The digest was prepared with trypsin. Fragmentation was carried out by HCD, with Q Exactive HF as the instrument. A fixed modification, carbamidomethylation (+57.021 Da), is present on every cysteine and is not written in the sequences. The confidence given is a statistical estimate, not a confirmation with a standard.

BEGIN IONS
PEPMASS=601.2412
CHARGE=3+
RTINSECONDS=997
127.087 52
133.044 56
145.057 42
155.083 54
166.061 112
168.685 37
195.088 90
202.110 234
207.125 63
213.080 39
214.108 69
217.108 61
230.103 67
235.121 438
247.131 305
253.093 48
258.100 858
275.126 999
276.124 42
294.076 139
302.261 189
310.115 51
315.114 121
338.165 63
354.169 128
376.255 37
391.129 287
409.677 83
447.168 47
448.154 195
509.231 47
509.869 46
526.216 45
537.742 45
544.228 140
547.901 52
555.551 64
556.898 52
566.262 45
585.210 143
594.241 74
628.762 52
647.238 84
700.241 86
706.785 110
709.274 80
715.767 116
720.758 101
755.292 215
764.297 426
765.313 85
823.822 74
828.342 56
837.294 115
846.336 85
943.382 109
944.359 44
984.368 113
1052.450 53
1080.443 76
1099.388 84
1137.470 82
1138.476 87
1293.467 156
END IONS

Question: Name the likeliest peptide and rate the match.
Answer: HHPHGHDFHDHGPCD
Match probability: 0.99

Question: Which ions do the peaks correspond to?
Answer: 294.076 is y2 | 391.129 is y3 | 448.154 is y4 | 585.210 is y5 | 700.241 is y6 | 837.294 is y7 | 984.368 is y8 | 1099.388 is y9 | 1293.467 is y11 | 647.238 is y11²⁺ | 715.767 is y12²⁺ | 764.297 is y13²⁺ | 509.869 is y13³⁺ | 555.551 is y14³⁺ | 275.126 is b2 | 509.231 is b4 | 566.262 is b5 | 409.677 is b7²⁺ | 755.292 is y13-H2O²⁺ | 823.822 is y14-H2O²⁺ | 354.169 is b3-H2O | 247.131 is a2 | 127.087 is internal-GP-CO | 155.083 is internal-GP | 195.088 is internal-HG | 207.125 is internal-HP-CO | 235.121 is internal-HP | 253.093 is internal-HD | 310.115 is internal-GHD | 315.114 is internal-GPC | 544.228 is internal-PHGHD | 133.044 is Imm-C(cam)